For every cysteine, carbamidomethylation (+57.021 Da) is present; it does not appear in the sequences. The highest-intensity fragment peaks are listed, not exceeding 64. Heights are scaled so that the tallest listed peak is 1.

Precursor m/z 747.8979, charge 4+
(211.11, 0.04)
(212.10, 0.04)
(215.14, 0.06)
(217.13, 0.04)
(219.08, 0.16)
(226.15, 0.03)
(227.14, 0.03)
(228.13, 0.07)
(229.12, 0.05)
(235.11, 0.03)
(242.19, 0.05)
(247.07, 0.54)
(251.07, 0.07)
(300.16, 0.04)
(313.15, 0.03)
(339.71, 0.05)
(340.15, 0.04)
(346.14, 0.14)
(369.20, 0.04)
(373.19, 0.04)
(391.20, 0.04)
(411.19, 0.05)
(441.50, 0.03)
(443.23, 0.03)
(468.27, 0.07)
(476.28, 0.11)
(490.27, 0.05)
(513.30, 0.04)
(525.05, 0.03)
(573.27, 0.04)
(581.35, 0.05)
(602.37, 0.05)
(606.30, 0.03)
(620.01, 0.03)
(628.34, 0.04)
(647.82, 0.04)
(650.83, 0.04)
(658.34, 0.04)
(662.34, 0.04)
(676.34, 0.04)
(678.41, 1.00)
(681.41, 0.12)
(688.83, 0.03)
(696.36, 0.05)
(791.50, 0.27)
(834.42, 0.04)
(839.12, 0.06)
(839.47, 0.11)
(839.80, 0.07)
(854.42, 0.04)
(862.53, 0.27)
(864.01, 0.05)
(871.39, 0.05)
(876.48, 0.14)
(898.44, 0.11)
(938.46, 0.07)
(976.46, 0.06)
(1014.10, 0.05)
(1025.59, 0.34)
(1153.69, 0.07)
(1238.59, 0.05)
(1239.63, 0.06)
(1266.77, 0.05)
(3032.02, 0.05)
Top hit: MDVQGSTQDSAIKDFVLKYALPLVGHR (99%)
Elemental formula: C133H214N36O40S | Explained intensity: 60% | Taxon: Homo sapiens | Neutral mass: 2987.562 Da | Order taken from the database: M1-D2, G5-D9, S10-V16, G25-R27
Assigned peaks:
219.08 a2
228.13 int(VQ)
235.11 int(YA)
242.19 int(IK)
247.07 b2
339.71 y6^2+
346.14 b3
369.20 y3
391.20 int(KDF)
468.27 y4
513.30 y9^2+
581.35 y5
678.41 y6
791.50 y7
839.12 y23^3+
862.53 y8
1014.10 y18^2+
1025.59 y9
1153.69 y10
1266.77 y11

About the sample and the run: Sampled organism(s): Homo sapiens. Recorded for this sample: material: colon mucosa biopsy (sigmoid); clinical group: ulcerative colitis (non-inflamed tissue); method: nanoLC C18, Q Exactive Plus, positive DDA, label-free. Tandem mass spectra were obtained by HCD.